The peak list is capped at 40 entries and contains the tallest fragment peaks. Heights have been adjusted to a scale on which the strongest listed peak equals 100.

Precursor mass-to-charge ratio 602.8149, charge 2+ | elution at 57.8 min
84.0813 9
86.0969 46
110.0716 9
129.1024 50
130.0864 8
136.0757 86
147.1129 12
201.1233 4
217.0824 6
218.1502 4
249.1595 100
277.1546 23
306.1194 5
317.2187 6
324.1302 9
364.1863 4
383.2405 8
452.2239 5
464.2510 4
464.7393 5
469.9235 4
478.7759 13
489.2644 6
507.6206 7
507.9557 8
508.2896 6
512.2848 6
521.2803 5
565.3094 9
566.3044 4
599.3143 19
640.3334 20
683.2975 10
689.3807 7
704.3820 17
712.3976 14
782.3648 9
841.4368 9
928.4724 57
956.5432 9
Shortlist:
  YLSELSEHVK [confident, 99%]
Modifications: none
Chemical formula: C54H85N13O18
Protein match: Rho GTPase-activating protein 1 (ARHGAP1, Q07960)
Location: 191-200
Measured neutral mass: 1203.615 Da
Marked peaks: immonium K-NH3 at 84.0813; immonium L/I at 86.0969; immonium H at 110.0716; y(1)-H2O at 129.1024; y(1)-NH3 at 130.0864; immonium Y at 136.0757; y(1) at 147.1129; int(LS) at 201.1233; int(SE) at 217.0824; a(2) at 249.1595; b(2) at 277.1546; b(3) at 364.1863; y(3) at 383.2405; y(8)^2 at 464.7393; y(4) at 512.2848; y(9)^2 at 521.2803; y(5) at 599.3143; y(6) at 712.3976; y(7) at 841.4368; y(8) at 928.4724

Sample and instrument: Derived from Homo sapiens. Experimental condition: material: peripheral blood mononuclear cell nuclear extract; treatment: none (nuclear proteome); extract: nuclear extract, FASP digest; method: label-free, SAX fractionation; fraction: SAX pH 6. Fragmentation was carried out by HCD.